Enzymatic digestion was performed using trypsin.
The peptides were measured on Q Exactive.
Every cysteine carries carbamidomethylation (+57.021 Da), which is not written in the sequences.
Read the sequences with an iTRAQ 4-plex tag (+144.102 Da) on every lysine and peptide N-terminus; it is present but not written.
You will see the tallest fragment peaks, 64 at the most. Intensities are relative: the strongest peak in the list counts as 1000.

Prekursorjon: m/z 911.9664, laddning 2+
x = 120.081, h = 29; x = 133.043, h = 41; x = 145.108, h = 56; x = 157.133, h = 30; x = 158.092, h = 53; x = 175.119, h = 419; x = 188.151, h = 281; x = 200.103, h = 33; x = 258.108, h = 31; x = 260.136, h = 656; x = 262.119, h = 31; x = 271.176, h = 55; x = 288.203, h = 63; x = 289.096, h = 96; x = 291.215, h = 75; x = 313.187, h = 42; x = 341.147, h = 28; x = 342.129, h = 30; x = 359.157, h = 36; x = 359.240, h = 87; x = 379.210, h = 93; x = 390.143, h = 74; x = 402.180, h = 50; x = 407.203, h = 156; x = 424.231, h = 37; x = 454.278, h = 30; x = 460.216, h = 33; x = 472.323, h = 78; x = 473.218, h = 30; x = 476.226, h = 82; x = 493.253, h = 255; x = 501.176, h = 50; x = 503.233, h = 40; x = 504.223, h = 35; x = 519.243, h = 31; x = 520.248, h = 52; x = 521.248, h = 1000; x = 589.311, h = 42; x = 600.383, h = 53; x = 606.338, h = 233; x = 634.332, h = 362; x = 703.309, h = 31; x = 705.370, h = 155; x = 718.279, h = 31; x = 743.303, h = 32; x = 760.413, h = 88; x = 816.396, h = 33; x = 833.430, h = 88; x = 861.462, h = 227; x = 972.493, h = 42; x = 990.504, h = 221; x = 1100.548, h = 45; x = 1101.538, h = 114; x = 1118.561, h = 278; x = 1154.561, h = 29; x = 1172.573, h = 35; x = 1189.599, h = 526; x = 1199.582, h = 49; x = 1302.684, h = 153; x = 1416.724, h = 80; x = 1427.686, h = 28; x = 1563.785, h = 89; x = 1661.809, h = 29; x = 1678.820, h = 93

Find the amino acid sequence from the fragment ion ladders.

Precursor neutral mass is 1821.918 Da (m/z 911.9664, charge state 2+).

y series, reading in from the C-terminus, initial value water plus a proton (19.018):
y1 175.119: +156.101 = R
y2 288.203: +113.084 = L/I
y3 359.240: +71.037 = A
y4 472.323: +113.083 = L/I
y5 600.383: +128.060 = Q
y6 760.413: +160.030 = C(+57.02)
y7 861.462: +101.049 = T
y8 990.504: +129.042 = E
y9 1118.561: +128.057 = Q
y10 1189.599: +71.038 = A
y11 1302.684: +113.085 = L/I
y12 1416.724: +114.040 = N
y13 1563.785: +147.061 = F
Subtracting the last y ion from MH+: 259.14 = D with the terminal +144.10

From the N-terminus, the b series, with one proton (1.007) as its origin:
b1 260.136: +259.129 = D with the terminal +144.10
b2 407.203: +147.067 = F
b3 521.248: +114.045 = N
b4 634.332: +113.084 = L/I
b5 705.370: +71.038 = A
b6 833.430: +128.060 = Q

It matches DFNLAQETCQLAIR, which is 1821.917 Da by calculation. Caveat: nothing in these steps tells L from I.

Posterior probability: 99%
Annotation:
120.081  imm. F
133.043  imm. C(cam)
145.108  intact tag
158.092  y1-NH3
175.119  y1
200.103  int AQ
258.108  int QE
260.136  b1
262.119  int FN
271.176  y2-NH3
288.203  y2
289.096  int CQ
313.187  int LAQ
341.147  int QET-H2O
359.157  int QET
359.240  y3
379.210  a2
390.143  int TCQ
402.180  int CQL
407.203  b2
472.323  y4
473.218  int CQLA
493.253  a3
503.233  b3-H2O
504.223  b3-NH3
521.248  b3
600.383  y5
606.338  a4
634.332  b4
705.370  b5
760.413  y6
816.396  b6-NH3
833.430  b6
861.462  y7
972.493  y8-H2O
990.504  y8
1100.548  y9-H2O
1101.538  y9-NH3
1118.561  y9
1172.573  y10-NH3
1189.599  y10
1302.684  y11
1416.724  y12
1563.785  y13